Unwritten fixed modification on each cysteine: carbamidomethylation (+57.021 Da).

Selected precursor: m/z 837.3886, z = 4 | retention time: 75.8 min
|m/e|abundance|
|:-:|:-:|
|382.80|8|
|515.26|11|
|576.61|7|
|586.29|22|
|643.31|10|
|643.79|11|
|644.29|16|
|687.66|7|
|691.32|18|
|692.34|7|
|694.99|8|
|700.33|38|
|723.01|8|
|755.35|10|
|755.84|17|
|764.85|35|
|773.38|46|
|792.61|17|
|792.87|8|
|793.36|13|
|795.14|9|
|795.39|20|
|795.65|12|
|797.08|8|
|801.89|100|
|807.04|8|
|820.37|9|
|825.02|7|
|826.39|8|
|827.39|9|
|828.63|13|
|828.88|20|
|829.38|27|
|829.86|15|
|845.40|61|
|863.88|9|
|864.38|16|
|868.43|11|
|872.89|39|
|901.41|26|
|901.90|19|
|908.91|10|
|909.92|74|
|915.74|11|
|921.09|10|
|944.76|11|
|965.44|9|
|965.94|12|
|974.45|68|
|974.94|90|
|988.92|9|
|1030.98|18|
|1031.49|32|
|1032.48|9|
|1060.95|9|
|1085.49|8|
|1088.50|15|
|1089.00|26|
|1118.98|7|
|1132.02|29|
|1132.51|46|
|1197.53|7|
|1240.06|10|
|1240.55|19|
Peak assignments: {"y(15)^2": 773.38, "y(16)^2 +G": 801.89, "y(17)^2 +S": 845.40, "y(18)^2 +E": 909.92, "y(19)^2 +E": 974.45, "y(20)^2 +L": 1030.98, "y(20)^3": 687.66, "y(21)^2 +D": 1088.50, "y(22)^2 +S": 1132.02, "y(24)^2 +SE": 1240.06, "y(27)^3 +GPQ": 921.09, "y(28)^3 +A": 944.76, "b(5)": 515.26, "b(6) +A": 586.29, "b(7) +G": 643.31, "b(9) +PQ": 868.43, "b(13)^2": 643.79, "b(14)^2 +L": 700.33, "b(15)^2 +E": 764.85, "b(16)^2 +E": 829.38, "b(17)^2 +S": 872.89, "b(18)^2 +G": 901.41, "b(22)^2": 1085.49, "y(19)-H2O^2": 965.44, "y(19)-NH3^2": 965.94, "b(14)-H2O^2": 691.32, "b(15)-H2O^2": 755.84, "b(16)-H2O^2": 820.37, "b(17)-H2O^2": 863.88, "b(17)-NH3^2": 864.38, "b(13)^2 iso1": 644.29, "y(19)^2 iso1": 974.94, "y(22)^2 iso1": 1132.51, "y(24)^2 iso1": 1240.55}
Best match: GSRDVAGPQSESDLEESGPAAEWSGDGSGSLRR
How sure: 90%
Modified residues: none | Calculated monoisotopic mass: 3345.5094 Da | Cleavages seen: 13 of 32 | Protein match: Kinesin light chain 2 (Klc2, O88448)

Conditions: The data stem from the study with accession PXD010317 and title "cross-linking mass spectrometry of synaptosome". Sample species: Mus musculus. Synaptosomes/microsomes isolated by sucrose-gradient centrifugation, cross-linked with 1 mM DSSO, reduced, alkylated, Lys-C/trypsin digested, SCX fractionated; C18 reversed-phase LC on Orbitrap with CID-MS2-MS3-ETD-MS2 acquisition. Sample conditions: run type: fraction series; strain: C57BL/6; material: cerebellum; extract: synaptosome fraction; treatment: DSSO cross-linking; fraction: SCX fraction 17. Proteolysis: trypsin. Data were collected with CID fragmentation on LTQ Orbitrap Elite.